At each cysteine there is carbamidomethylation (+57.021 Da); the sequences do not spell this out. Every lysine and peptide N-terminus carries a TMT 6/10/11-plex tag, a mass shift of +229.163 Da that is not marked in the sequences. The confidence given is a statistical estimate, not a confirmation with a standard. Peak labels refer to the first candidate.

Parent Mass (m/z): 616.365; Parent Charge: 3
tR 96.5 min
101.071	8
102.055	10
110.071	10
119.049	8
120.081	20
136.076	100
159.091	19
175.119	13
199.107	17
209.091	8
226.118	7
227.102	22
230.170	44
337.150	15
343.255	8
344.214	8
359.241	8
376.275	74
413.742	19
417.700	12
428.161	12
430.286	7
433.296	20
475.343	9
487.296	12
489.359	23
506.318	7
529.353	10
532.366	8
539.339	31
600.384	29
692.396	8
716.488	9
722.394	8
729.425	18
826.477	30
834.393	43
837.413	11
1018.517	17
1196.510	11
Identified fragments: y1 at 376.275, y2 at 489.359, y4 at 716.488, b1 at 344.214, b5 at 834.393, b7 at 1018.517, Q immonium at 101.071, F immonium at 120.081, intact tag at 230.170
Sequences that fit:
- NFNNDIALVQLK 99%
Molecular formula: C78[13C]8H141N19[15N]2O23
Monoisotopic mass: 1846.0718 Da
Intensity explained: 33%
Backbone bonds with an ion: 6 of 11

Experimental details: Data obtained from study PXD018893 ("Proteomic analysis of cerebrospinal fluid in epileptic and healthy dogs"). Species sampled: Canis lupus familiaris. Experimental condition: material: cerebrospinal fluid. Digest: trypsin. What were the spectra measured on? Q Exactive Plus.